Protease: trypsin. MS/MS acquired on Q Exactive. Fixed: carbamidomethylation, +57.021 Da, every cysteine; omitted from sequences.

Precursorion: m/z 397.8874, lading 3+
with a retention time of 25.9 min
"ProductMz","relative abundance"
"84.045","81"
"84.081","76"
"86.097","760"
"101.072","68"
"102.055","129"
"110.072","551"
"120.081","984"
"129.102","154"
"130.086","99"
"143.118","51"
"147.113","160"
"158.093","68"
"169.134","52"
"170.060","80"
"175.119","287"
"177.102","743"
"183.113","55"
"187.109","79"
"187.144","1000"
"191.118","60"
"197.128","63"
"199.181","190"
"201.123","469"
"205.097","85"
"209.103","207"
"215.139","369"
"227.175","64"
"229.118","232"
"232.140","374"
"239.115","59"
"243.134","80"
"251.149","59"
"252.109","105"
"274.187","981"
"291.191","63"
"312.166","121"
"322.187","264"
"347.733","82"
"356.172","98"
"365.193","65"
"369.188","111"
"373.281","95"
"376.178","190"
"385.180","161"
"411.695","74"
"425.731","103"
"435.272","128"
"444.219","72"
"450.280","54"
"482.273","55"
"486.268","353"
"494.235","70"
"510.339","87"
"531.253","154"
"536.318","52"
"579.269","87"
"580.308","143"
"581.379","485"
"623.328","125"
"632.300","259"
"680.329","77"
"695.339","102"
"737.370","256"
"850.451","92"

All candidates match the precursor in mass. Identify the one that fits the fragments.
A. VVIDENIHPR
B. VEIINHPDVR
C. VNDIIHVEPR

Choice B (VEIINHPDVR). b and y ions matched: 1 for A, 11 for B and 1 for C.

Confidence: 0.99
Assignments: 274.187 -> y2 | 86.097 -> Imm-L/I | 110.072 -> Imm-H | 201.123 -> a2 | 486.268 -> y4 | 175.119 -> y1 | 737.370 -> y6 | 229.118 -> b2 | 102.055 -> Imm-E | 623.328 -> y5 | 312.166 -> y5++ | 369.188 -> y6++ | 425.731 -> y7++ | 850.451 -> y7 | 84.045 -> Imm-E-H2O | 158.093 -> y1-NH3 | 365.193 -> internal-INH | 482.273 -> y8++
Apparently also in the isolation window: TLAHLLK/2 at m/z 398.26, with 147.113 -> y1 | 215.139 -> b2 | 373.281 -> y3 | 510.339 -> y4 | 536.318 -> b5 | 581.379 -> y5